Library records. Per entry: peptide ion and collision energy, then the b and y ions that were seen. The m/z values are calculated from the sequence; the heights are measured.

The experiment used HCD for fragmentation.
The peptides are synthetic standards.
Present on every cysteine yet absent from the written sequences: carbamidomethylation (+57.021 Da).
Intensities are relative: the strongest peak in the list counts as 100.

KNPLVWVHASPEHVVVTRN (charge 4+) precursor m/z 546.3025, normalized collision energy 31
{588.346, 100} [y(5)];
{647.355, 74} [y(17)^3];
{499.265, 53} [b(13)^3];
{489.278, 45} [y(4)];
{673.352, 41} [y(12)^2];
{679.864, 37} [b(12)^2];
{687.415, 28} [y(6)];
{449.237, 23} [y(12)^3];
{604.823, 22} [y(11)^2];
{243.145, 19} [b(2)];
{532.288, 18} [b(14)^3];
{815.926, 17} [y(14)^2];
{569.304, 17} [y(10)^2];
{412.741, 16} [y(7)^2];
{525.788, 15} [y(9)^2];
{685.369, 14} [y(18)^3];
{748.394, 14} [b(13)^2];
{722.886, 13} [y(13)^2];
{577.309, 13} [y(15)^3];
{390.210, 11} [y(3)];
{552.350, 11} [b(5)];
{865.460, 10} [y(15)^2];
{133.061, 9} [y(1)];
{487.782, 8} [b(8)^2];
{544.286, 8} [y(14)^3];
{523.301, 8} [b(9)^2];
{738.430, 8} [b(6)];
{615.343, 7} [b(11)^2];
{566.817, 6} [b(10)^2];
{837.498, 6} [b(7)];
{482.260, 6} [y(13)^3];
{565.311, 6} [b(15)^3];
{1050.569, 5} [y(9)];
{615.004, 5} [y(16)^3];
{1137.601, 4} [y(10)];
{824.474, 4} [y(7)];
{1208.638, 3} [y(11)];
{922.002, 3} [y(16)^2];
{453.282, 2} [b(4)];
{344.211, 2} [y(6)^2];
{477.262, 2} [y(8)^2];
{369.719, 2} [b(6)^2];
{289.162, 2} [y(2)];
{598.333, 2} [b(16)^3];
{1358.722, 1} [b(12)];
{1132.626, 1} [b(10)];
{294.677, 1} [y(5)^2];
{340.198, 1} [b(3)]

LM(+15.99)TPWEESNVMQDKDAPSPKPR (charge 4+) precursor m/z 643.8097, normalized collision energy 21
{771.371, 100} [y(20)^3];
{737.688, 95} [y(19)^3];
{362.174, 29} [b(3)];
{261.127, 28} [b(2)];
{376.724, 12} [y(7)^2];
{685.348, 10} [y(12)^2];
{705.337, 7} [y(18)^3];
{600.297, 6} [y(16)^3];
{820.383, 5} [y(21)^3];
{557.282, 5} [y(15)^3];
{619.828, 3} [y(11)^2];
{774.349, 3} [b(6)];
{341.206, 3} [y(6)^2];
{964.463, 2} [y(17)^2];
{910.895, 2} [b(15)^2];
{645.307, 2} [b(5)];
{497.319, 2} [y(4)];
{457.235, 2} [y(12)^3];
{681.404, 2} [y(6)];
{734.882, 2} [y(13)^2];
{528.272, 2} [y(14)^3];
{835.420, 2} [y(15)^2]

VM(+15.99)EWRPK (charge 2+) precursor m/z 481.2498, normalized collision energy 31
{715.389, 100} [y(5)];
{431.716, 56} [y(6)^2];
{586.346, 44} [y(4)];
{862.424, 26} [y(6)];
{247.111, 22} [b(2)];
{244.166, 12} [y(2)];
{400.267, 11} [y(3)];
{718.334, 6} [b(5)];
{376.154, 6} [b(3)];
{359.671, 3} [b(5)^2];
{147.113, 2} [y(1)];
{358.198, 1} [y(5)^2];
{408.197, 1} [b(6)^2]

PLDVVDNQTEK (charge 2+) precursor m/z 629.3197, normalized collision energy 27
{1047.495, 100} [y(9)];
{833.400, 71} [y(7)];
{326.171, 68} [b(3)];
{147.113, 49} [y(1)];
{211.144, 48} [b(2)];
{734.332, 39} [y(6)];
{932.468, 35} [y(8)];
{417.204, 34} [y(7)^2];
{425.239, 34} [b(4)];
{1160.579, 32} [y(10)];
{619.305, 18} [y(5)];
{524.308, 16} [b(5)];
{639.335, 11} [b(6)];
{377.203, 9} [y(3)]

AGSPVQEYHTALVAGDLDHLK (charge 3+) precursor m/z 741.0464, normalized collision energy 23
{741.373, 100} [b(15)^2];
{740.394, 24} [y(6)];
{797.415, 4} [y(7)];
{868.452, 4} [y(8)];
{627.809, 3} [b(12)^2];
{1003.521, 2} [y(18)^2];
{677.344, 2} [b(13)^2];
{981.471, 2} [b(19)^2];
{905.460, 1} [y(16)^2];
{712.862, 1} [b(14)^2];
{967.521, 1} [y(9)];
{571.267, 1} [b(11)^2];
{216.098, 1} [b(3)];
{434.730, 1} [y(8)^2];
{954.994, 1} [y(17)^2];
{798.886, 1} [b(16)^2];
{484.264, 1} [y(9)^2];
{1254.611, 1} [b(12)];
{841.431, 1} [y(15)^2];
{776.910, 1} [y(14)^2];
{147.113, 1} [y(1)];
{1075.547, 1} [y(20)^2];
{1141.527, 1} [b(11)];
{260.197, 1} [y(2)];
{313.151, 1} [b(4)]

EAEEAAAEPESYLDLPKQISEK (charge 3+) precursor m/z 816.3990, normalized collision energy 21
{823.935, 100} [y(14)^2];
{923.975, 95} [y(16)^2];
{959.494, 85} [y(17)^2];
{888.457, 57} [y(15)^2];
{995.012, 49} [y(18)^2];
{330.130, 25} [b(3)];
{601.246, 19} [b(6)];
{530.209, 19} [b(5)];
{1059.534, 19} [y(19)^2];
{201.087, 14} [b(2)];
{459.172, 12} [b(4)];
{672.284, 11} [b(7)];
{801.326, 9} [b(8)];
{829.478, 6} [y(7)];
{1124.055, 6} [y(20)^2];
{942.562, 4} [y(8)];
{363.187, 3} [y(3)];
{710.888, 2} [y(12)^2];
{1057.589, 2} [y(9)];
{147.113, 2} [y(1)];
{1646.864, 1} [y(14)];
{1170.673, 1} [y(10)];
{604.330, 1} [y(5)];
{775.409, 1} [y(13)^2];
{471.785, 1} [y(8)^2];
{667.372, 1} [y(11)^2];
{476.271, 1} [y(4)];
{415.243, 1} [y(7)^2];
{585.840, 1} [y(10)^2]

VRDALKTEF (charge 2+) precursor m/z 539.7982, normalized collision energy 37
{683.420, 100} [b(6)];
{555.325, 83} [b(5)];
{392.737, 30} [b(7)^2];
{457.259, 29} [b(8)^2];
{166.086, 28} [y(1)];
{442.241, 21} [b(4)];
{371.204, 11} [b(3)];
{256.177, 7} [b(2)];
{784.468, 6} [b(7)];
{524.271, 5} [y(4)];
{913.510, 4} [b(8)];
{295.129, 3} [y(2)]

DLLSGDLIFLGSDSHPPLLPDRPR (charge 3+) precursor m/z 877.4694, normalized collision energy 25
{229.118, 100} [b(2)];
{1102.068, 86} [b(21)^2];
{902.479, 48} [y(16)^2];
{342.202, 44} [b(3)];
{772.402, 34} [y(14)^2];
{1101.587, 28} [y(20)^2];
{959.021, 20} [y(17)^2];
{530.817, 18} [y(9)^2];
{1015.563, 14} [y(18)^2];
{828.944, 14} [y(15)^2];
{642.862, 14} [y(11)^2];
{714.367, 13} [b(7)];
{429.234, 12} [b(4)];
{1073.076, 11} [y(19)^2];
{601.283, 7} [b(6)];
{743.892, 7} [y(13)^2];
{974.519, 6} [b(9)];
{320.680, 5} [y(5)^2];
{1087.603, 5} [b(10)];
{428.273, 5} [y(3)];
{599.346, 5} [y(10)^2];
{486.256, 5} [b(5)];
{1044.554, 3} [b(20)^2];
{214.640, 3} [y(3)^2];
{834.417, 3} [b(16)^2];
{482.290, 2} [y(8)^2];
{640.353, 2} [y(5)];
{175.119, 2} [y(1)];
{377.222, 2} [y(6)^2]

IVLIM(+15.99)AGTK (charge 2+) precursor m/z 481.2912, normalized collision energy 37
{213.160, 100} [b(2)];
{749.423, 76} [y(7)];
{376.219, 69} [y(4)];
{523.254, 61} [y(5)];
{636.339, 45} [y(6)];
{305.182, 37} [y(3)];
{848.491, 16} [y(8)];
{248.160, 14} [y(2)];
{147.113, 11} [y(1)];
{326.244, 10} [b(3)];
{318.673, 4} [y(6)^2];
{375.215, 3} [y(7)^2]

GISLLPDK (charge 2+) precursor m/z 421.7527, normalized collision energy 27
{359.193, 100} [y(3)];
{672.393, 87} [y(6)];
{472.277, 30} [y(4)];
{171.113, 27} [b(2)];
{585.361, 9} [y(5)];
{258.145, 7} [b(3)];
{147.113, 6} [y(1)];
{262.140, 5} [y(2)];
{371.229, 2} [b(4)];
{484.313, 2} [b(5)];
{336.700, 1} [y(6)^2];
{393.242, 1} [y(7)^2];
{236.642, 1} [y(4)^2];
{293.184, 1} [y(5)^2]

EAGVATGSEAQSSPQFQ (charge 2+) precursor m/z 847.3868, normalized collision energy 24
{519.256, 100} [y(4)];
{294.145, 50} [y(2)];
{147.076, 23} [y(1)];
{1175.517, 22} [b(13)];
{606.288, 17} [y(5)];
{1001.453, 16} [b(11)];
{1400.629, 15} [b(15)];
{873.395, 9} [b(10)];
{1088.485, 9} [b(12)];
{693.320, 9} [y(6)];
{802.358, 9} [b(9)];
{357.177, 8} [b(4)];
{821.379, 7} [y(7)];
{428.214, 7} [b(5)];
{1266.560, 7} [y(12)];
{1547.697, 6} [b(16)];
{892.416, 6} [y(8)];
{258.108, 5} [b(3)];
{529.262, 5} [b(6)];
{1337.597, 5} [y(13)];
{673.315, 4} [b(8)];
{1165.512, 4} [y(11)];
{422.203, 4} [y(3)];
{586.283, 2} [b(7)];
{201.087, 1} [b(2)];
{1021.458, 1} [y(9)];
{1108.491, 1} [y(10)];
{1272.570, 1} [b(14)]